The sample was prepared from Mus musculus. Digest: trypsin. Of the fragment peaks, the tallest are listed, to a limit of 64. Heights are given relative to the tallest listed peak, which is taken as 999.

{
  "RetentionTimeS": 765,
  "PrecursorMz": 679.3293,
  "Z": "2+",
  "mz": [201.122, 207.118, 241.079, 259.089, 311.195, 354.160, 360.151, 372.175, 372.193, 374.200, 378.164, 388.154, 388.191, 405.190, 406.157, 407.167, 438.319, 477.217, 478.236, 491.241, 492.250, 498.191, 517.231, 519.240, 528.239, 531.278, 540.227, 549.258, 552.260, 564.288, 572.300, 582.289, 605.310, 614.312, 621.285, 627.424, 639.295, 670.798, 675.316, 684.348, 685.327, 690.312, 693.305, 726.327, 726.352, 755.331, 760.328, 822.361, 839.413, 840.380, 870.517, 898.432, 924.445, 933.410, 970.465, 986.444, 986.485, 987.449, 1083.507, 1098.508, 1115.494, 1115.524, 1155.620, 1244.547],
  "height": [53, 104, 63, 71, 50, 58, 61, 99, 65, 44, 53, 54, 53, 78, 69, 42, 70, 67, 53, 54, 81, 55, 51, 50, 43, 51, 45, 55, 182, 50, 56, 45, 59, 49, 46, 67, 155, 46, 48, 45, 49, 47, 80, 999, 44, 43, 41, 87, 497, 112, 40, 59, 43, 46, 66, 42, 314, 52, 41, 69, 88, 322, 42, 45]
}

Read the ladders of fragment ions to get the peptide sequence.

The uncharged mass of the precursor at m/z 679.3293 (2+) is 1356.644 Da.

Beginning at water plus a proton (19.018), read the y ions from the C-terminus:
y 405.190: +386.172 = residues not identified by this step
y 552.260: +147.070 = F
y 639.295: +87.035 = S
y 726.327: +87.032 = S
y 839.413: +113.086 = L/I
y 986.485: +147.072 = F
y 1115.524: +129.039 = E
y 1244.547: +129.023 = E
Last y ion to whole peptide (MH+): 113.10 = L/I

Take a proton (1.007) as the start and read the b series from the N-terminus:
b 372.175: +371.168 = residues not identified by this step
b 519.240: +147.065 = F

Combined: LEEFLSSF(386.172 Da). These steps give only the mass of each gap. L is written for L/I.

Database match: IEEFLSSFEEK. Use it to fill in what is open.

- EEK: calculated 386.180, observed 386.172
Total: 1356.645 Da calculated, 1356.644 Da from the precursor.

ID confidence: secure
Ions assigned: LS internal (201.122), EE-H2O internal (241.079), EE internal (259.089), b3-H2O (354.160), b3 (372.175), y3 (405.190), EEF internal (406.157), b4 (519.240), y9-H2O^2 (549.258), y4 (552.260), b5-H2O (614.312), y5-H2O (621.285), y5 (639.295), y6 (726.327), y7 (839.413), y8 (986.485), y9-NH3 (1098.508), y9 (1115.524), y10 (1244.547)